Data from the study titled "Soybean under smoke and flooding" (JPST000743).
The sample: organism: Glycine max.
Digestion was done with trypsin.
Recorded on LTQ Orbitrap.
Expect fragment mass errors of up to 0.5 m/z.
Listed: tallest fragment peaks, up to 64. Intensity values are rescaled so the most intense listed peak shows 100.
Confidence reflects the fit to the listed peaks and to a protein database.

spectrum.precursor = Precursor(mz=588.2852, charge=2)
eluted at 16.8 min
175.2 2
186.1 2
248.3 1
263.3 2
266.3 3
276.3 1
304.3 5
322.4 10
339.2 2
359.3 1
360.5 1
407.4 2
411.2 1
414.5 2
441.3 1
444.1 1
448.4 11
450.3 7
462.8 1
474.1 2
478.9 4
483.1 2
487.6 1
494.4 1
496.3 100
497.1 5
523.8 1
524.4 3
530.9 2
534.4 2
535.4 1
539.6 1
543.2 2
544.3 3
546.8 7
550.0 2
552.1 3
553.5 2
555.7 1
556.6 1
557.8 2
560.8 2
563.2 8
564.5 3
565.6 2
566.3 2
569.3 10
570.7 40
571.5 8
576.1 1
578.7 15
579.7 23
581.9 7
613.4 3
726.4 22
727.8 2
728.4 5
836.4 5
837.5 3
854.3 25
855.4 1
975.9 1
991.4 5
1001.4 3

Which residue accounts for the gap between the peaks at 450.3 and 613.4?
The match is tyrosine (Y): gap 163.1, residue mass 163.1.

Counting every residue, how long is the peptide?
Residues: 9.

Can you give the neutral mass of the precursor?
1174.556 Da = 2 × (m/z − 1.00728).

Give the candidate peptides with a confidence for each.
ALHQYDC[+57.0215]LR
Est. probability: 99%
Other candidates: none close

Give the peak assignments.
448.4,y3
563.2,y4
726.4,y5
854.3,y6
991.4,y7
496.3,y7^2
322.4,b3
450.3,b4
613.4,b5
728.4,b6
1001.4,b8
836.4,y6-H2O
304.3,b3-H2O
855.4,y6+i

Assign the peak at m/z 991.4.
m/z 991.4: y7, the last 7 residues (HQYDCLR), charge 1+.